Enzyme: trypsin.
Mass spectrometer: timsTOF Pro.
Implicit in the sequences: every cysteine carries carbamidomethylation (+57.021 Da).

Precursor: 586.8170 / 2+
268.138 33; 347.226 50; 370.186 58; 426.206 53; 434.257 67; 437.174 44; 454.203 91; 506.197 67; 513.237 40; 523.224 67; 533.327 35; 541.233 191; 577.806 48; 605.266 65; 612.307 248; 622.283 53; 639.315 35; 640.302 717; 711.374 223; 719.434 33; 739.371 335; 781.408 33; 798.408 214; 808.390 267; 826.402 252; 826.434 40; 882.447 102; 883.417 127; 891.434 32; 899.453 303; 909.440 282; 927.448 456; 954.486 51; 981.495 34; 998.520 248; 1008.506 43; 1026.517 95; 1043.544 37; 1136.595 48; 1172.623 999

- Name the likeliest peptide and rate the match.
  [Gln->pyro-Glu]-QRGESVVSTVK [0.99]

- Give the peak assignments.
  268.138 b2+ | 347.226 y3+ | 370.186 b7++ | 426.206 a4+ | 434.257 y4+ | 437.174 b4-NH3+ | 454.203 b4+ | 513.237 a5+ | 523.224 b5-H2O+ | 533.327 y5+ | 541.233 b5+ | 577.806 precursor-H2O++ | 612.307 a6+ | 640.302 b6+ | 711.374 a7+ | 719.434 y7+ | 739.371 b7+ | 798.408 a8+ | 808.390 b8-H2O+ | 826.402 b8+ | 899.453 a9+ | 909.440 b9-H2O+ | 927.448 b9+ | 998.520 a10+ | 1008.506 b10-H2O+ | 1026.517 b10+ | 1172.623 precursor+

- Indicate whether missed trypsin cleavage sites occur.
  Uncut after R2; total 1.

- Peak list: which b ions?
  b2, b4, b5, b6, b7, b8, b9 and b10.

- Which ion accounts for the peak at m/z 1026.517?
  m/z 1026.517 corresponds to b10+, i.e. the first 10 residues (QRGESVVSTV), charge 1+.

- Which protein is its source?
  Vitellogenin 3, phosvitinless (vtg3, A0A6P6KWK8, Carassius auratus), residues 209 to 219 (shared; other genes: 20).